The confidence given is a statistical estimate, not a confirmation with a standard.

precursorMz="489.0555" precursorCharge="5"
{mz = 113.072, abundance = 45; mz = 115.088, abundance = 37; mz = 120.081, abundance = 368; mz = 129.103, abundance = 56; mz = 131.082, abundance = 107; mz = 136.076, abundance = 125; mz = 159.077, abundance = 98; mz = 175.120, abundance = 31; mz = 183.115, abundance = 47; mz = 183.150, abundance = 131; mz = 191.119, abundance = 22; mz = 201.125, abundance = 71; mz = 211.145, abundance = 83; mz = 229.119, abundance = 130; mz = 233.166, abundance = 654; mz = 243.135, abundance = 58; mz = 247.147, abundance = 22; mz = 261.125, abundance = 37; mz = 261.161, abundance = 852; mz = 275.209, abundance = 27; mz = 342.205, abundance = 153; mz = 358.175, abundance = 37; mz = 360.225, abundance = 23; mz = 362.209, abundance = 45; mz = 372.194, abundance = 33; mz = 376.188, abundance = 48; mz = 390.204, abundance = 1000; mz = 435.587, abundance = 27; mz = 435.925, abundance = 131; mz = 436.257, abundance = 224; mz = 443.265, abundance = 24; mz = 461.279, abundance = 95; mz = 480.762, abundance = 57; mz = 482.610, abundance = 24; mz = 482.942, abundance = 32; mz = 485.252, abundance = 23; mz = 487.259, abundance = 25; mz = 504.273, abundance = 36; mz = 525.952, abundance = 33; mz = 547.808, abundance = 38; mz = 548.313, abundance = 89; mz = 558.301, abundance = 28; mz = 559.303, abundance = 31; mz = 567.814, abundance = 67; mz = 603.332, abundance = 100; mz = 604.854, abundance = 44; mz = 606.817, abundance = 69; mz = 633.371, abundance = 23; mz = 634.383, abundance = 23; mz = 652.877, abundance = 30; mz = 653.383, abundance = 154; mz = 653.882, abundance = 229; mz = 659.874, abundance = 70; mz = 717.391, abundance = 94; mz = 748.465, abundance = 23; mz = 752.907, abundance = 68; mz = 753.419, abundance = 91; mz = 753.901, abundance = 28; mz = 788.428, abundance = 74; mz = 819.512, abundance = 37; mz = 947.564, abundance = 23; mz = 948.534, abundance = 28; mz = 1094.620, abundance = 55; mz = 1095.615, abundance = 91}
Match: SNGVPTYFAADIAYHLDKFRR
Certainty: 0.90
Alternatives: none found
PTMs: none; Formula: C112H165N31O31; Bonds covered: 8 of 20; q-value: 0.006; Residues the ladder does not order: S1-V4, P5-F8, Y14-R20
Annotated peaks:
y1 175.120
y8++ 567.814
y9++ 603.332
y10++ 659.874
y11++ 717.391
y12++ 752.907
y13++ 788.428
y13+++ 525.952
b4 358.175
y8-NH3++ 559.303
imm F 120.081
imm Y 136.076

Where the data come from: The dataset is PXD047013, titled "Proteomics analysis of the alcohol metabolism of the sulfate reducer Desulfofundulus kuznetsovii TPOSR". The biological source of the sample is Desulfofundulus sp. TPOSR. Conditions of this sample: strain: TPOSR (DSM 110707); genome: GCF_011393055.1; material: cells; treatment: lactate (20 mM) as electron donor; time: mid-exponential phase. Digestion enzyme: trypsin. Spectra from Orbitrap Exploris 480, fragmentation method HCD.